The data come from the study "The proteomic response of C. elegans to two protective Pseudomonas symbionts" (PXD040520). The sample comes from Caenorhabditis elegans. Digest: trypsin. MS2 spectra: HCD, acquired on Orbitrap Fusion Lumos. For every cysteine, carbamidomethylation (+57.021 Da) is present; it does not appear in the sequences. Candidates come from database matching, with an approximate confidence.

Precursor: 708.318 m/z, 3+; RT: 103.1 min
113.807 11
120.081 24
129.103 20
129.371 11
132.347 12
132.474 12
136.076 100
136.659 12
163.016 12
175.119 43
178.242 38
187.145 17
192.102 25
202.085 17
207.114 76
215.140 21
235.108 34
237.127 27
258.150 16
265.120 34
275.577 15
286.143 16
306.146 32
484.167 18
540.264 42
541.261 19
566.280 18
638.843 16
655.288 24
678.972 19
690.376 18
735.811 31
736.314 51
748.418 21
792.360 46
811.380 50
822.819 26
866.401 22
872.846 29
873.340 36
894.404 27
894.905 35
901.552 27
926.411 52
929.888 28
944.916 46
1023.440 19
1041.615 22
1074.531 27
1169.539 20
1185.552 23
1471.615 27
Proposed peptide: AYTGFIGDEDKDGVDMAYR [very strong, 99%]
Mods: none | Chemical formula: C92H135N23O33S | Theoretical neutral mass: 2121.9313 Da | Matched intensity: 53% | Cleavages seen: 9 of 18 | Source protein: Alanine--tRNA ligase, cytoplasmic (aars-2, O01541) | Protein positions: 278-296 | Measured neutral mass: 2121.932 Da | Order not fixed by the main ion series: A1-Y2, G4-I6, G7-E9, D10-K11, G13-V14, M16-Y18
Fragment matches:
ion	m/z
y1	175.119
y4	540.264
y5	655.288
y7	811.380
y8	926.411
y10	1169.539
y13++	735.811
y16++	894.404
y17++	944.916
b2	235.108
b15++	792.360
a2	207.114
int(YT)	265.120
int(IGD)	286.143
int(TGF)	306.146
Imm-F	120.081
Imm-Y	136.076
y13++ 13C	736.314
y16++ 13C	894.905